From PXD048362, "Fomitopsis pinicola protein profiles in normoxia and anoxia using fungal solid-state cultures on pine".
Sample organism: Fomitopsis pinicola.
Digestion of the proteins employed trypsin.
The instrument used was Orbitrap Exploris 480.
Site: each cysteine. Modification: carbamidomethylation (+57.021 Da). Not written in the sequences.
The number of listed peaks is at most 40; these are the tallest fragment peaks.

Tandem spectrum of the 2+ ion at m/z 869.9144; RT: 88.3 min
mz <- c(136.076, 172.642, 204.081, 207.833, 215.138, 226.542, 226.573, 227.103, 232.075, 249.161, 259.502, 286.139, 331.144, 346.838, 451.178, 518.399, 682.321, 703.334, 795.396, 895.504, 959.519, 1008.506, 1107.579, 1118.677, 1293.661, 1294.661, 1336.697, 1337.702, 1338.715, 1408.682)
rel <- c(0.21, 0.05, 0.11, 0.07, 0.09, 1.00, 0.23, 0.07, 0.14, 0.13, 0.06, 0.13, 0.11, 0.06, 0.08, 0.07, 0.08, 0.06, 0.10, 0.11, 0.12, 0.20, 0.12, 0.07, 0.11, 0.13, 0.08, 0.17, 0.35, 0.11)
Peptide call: CAVDWVNVLYQ[Deamidated]SGAR
Reliability: 90%
PTMs: deamidation on Q11 | Backbone bonds with an ion: 7 of 14 | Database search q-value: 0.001 | Source protein: Carbohydrate esterase family 16 protein (FOMPIDRAFT_58292, S8DSM8)
Matched peaks:
136.076,Y immonium
204.081,a2
232.075,b2
286.139,AVD internal
331.144,b3
682.321,y6
795.396,y7
1008.506,y9
1107.579,y10
1293.661,y11
1294.661,y11 iso1
1408.682,y12